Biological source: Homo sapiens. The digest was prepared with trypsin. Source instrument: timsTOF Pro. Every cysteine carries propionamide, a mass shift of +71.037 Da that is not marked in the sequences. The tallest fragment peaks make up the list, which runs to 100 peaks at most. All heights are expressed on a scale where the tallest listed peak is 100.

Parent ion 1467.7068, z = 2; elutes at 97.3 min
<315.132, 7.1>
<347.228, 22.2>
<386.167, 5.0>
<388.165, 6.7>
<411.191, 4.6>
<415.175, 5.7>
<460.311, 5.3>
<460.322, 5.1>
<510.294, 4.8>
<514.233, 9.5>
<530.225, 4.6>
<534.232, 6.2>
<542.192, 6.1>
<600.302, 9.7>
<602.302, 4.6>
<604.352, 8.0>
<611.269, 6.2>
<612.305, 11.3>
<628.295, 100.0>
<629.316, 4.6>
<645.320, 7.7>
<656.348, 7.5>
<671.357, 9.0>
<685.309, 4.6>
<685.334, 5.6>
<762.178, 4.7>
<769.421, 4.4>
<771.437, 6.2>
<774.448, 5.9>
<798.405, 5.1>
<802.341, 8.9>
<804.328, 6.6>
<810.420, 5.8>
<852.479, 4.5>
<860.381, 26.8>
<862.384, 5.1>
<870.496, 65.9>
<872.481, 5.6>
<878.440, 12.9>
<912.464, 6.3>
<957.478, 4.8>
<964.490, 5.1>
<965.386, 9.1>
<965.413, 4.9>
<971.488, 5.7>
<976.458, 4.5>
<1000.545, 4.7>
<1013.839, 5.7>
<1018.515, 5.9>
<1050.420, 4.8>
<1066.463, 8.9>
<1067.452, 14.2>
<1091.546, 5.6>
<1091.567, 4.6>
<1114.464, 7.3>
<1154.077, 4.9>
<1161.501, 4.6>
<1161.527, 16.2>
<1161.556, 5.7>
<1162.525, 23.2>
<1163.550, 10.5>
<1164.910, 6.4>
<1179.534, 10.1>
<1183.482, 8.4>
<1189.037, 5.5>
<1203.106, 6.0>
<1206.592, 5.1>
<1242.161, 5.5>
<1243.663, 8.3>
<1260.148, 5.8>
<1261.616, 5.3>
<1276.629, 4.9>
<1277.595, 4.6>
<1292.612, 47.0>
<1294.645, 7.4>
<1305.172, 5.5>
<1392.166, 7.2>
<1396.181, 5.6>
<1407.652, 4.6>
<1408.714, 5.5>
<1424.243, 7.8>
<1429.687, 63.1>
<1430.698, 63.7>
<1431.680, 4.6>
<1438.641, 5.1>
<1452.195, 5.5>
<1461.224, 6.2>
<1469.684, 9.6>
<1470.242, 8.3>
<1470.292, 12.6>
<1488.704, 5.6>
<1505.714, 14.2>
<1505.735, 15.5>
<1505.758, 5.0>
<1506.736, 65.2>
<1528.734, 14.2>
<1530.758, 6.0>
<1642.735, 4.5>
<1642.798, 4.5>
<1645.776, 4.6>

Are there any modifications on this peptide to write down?
Yes. Present: acetylation on the N-terminus.

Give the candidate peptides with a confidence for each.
{"(ac)-TAAENVCYTLINVPMDSEPPSEISLK": "99%"}

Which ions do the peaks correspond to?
{"315.132": "AEN internal", "347.228": "y3", "386.167": "AAEN internal", "388.165": "NVC internal", "411.191": "SEPP internal", "415.175": "b4", "460.311": "y4", "600.302": "a6", "611.269": "b6-NH3", "628.295": "b6", "802.341": "b7", "852.479": "y8-H2O", "870.496": "y8", "878.440": "y16^2", "965.413": "b8", "1066.463": "b9", "1154.077": "y20^2", "1161.527": "b10-H2O", "1162.525": "b10-NH3", "1179.534": "b10", "1292.612": "b11", "1396.181": "y25^2", "1429.687": "y13", "1430.698": "y13 iso1", "1488.704": "b13-NH3", "1505.735": "b13", "1528.734": "y14", "1642.798": "y15"}

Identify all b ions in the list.
b4, b6, b7, b8, b9, b10, b11 and b13.

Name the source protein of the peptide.
Coatomer subunit beta (COPB1, P53618), residues 2 to 27.

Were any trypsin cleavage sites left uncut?
Missed cleavages: none.